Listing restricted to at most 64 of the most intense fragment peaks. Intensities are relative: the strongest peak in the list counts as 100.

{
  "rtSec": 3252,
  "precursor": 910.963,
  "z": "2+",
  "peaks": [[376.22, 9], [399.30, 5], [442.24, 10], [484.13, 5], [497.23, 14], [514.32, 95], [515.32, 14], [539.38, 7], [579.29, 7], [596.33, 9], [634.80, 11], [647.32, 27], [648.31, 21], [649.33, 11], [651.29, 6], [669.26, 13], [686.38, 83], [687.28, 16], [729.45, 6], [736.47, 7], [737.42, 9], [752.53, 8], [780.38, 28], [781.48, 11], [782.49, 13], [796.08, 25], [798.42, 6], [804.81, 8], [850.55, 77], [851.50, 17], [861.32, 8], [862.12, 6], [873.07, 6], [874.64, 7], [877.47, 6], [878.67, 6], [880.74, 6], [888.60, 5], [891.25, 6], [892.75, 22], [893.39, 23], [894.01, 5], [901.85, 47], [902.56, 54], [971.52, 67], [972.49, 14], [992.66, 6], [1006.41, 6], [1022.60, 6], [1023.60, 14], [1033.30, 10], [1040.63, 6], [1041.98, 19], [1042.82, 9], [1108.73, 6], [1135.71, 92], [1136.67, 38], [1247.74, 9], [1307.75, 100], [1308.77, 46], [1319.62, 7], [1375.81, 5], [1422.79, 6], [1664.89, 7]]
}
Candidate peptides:
#1 RLEN[Deamidated]GDLGDLYQVATR (confidence 99%)
Molecular formula: C77H125N23O28
Share of listed intensity explained: 63%
Neutral mass: 1819.911 Da
Identified fragments:
1307.75: y12
514.32: b4
1135.71: y10
686.38: b6
850.55: y7
971.52: b9
901.85: parent-H2O++
1308.77: y12 13C
1136.67: y10 13C
851.50: y7 13C
687.28: b6 13C
515.32: b4 13C
972.49: b9 13C
497.23: b4-NH3
669.26: b6-NH3
782.49: b7-NH3
1247.74: b11
737.42: y6
1664.89: y15
1022.60: y9
1422.79: y13
1375.81: b12
399.30: b3

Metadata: The sample was prepared from Cutibacterium granulosum DSM 20700. Digestion enzyme: trypsin. Fragment spectra were generated by CID and measured on Orbitrap Fusion Lumos. Expect fragment mass errors of up to 0.5 m/z.